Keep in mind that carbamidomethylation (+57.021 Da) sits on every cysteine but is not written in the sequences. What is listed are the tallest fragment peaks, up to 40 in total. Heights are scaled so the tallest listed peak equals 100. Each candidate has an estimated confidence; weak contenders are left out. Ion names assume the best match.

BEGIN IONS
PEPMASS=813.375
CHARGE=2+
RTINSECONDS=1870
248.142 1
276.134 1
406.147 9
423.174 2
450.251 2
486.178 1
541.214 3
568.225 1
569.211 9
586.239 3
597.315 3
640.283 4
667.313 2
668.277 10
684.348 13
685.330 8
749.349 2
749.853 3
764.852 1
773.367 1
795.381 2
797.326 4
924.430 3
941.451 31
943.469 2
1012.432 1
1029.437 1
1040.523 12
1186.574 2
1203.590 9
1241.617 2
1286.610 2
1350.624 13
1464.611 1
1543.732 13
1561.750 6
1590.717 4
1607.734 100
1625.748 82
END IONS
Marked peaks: y3 at 450.251 | y4 at 597.315 | y5 at 684.348 | y7 at 941.451 | y8 at 1040.523 | y9 at 1203.590 | y10 at 1350.624 | y11++ at 749.349 | b2 at 276.134 | b3 at 423.174 | b4 at 586.239 | b8 at 1029.437 | y5-NH3 at 667.313 | y6-NH3 at 795.381 | y7-NH3 at 924.430 | y9-NH3 at 1186.574 | b3-NH3 at 406.147 | b4-H2O at 568.225 | b4-NH3 at 569.211 | b5-NH3 at 668.277 | b6-NH3 at 797.326 | b8-NH3 at 1012.432 | a2 at 248.142 | parent at 1625.748
Best candidate: QFM[+15.9949]YVEQSFFQR
ID confidence: confident
Mods: oxidation on M3
Share of listed intensity explained: 59%
Bonds covered: 8 of 11
Observed mass: 1624.735 Da
Order taken from the database: E6-Q7, F10-R12

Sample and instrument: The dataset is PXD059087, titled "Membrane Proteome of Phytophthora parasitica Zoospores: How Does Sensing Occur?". Sample organism: Phytophthora nicotianae. Peptides were generated by digestion with trypsin. Recorded on timsTOF Pro.